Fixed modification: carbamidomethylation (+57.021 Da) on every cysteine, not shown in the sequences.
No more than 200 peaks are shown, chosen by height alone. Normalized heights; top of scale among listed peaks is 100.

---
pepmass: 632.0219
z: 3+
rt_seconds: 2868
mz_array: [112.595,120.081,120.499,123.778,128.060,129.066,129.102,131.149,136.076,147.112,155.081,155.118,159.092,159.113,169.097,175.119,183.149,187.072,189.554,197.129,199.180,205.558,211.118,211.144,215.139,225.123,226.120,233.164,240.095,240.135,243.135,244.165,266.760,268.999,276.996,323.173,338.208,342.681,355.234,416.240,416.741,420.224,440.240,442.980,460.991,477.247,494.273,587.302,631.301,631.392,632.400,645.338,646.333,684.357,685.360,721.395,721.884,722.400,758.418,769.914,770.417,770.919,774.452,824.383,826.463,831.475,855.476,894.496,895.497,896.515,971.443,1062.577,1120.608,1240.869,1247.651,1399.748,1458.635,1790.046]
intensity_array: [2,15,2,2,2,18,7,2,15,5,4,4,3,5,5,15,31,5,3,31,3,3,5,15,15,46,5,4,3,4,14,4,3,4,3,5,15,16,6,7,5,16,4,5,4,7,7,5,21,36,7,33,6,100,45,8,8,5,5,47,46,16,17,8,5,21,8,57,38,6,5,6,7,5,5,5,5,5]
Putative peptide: [Acetyl]-SILPPPQGPAPIPFQHR (confidence 0.90)
Molecular formula: C89H136N24O22
Intensity explained: 62%
Bonds covered: 10 of 16
Organism: Homo sapiens
Fragment matches:
| m/z | ion |
|---|---|
| 120.081 | Imm-F |
| 155.081 | internal-GP |
| 169.097 | internal-PA |
| 175.119 | y(1) |
| 183.149 | internal-LP-CO |
| 211.144 | internal-LP |
| 215.139 | a(2) |
| 225.123 | b(2)-H2O |
| 226.120 | internal-PQ |
| 243.135 | b(2) |
| 323.173 | internal-PPQ |
| 338.208 | b(3)-H2O |
| 342.681 | y(5)²⁺ |
| 420.224 | internal-PPPQ |
| 440.240 | y(3) |
| 477.247 | internal-PPPQG |
| 587.302 | y(4) |
| 684.357 | y(5) |
| 685.360 | y(5)+i |
| 721.395 | y(13)²⁺ |
| 758.418 | b(7)-NH3 |
| 769.914 | y(14)²⁺ |
| 770.417 | y(14)²⁺+i |
| 770.919 | y(14)²⁺+2i |
| 826.463 | y(15)²⁺ |
| 894.496 | y(7) |
| 895.497 | y(7)+i |
| 1062.577 | y(9) |
| 1247.651 | y(11) |

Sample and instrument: Organism: Homo sapiens. Fragmentation type: HCD.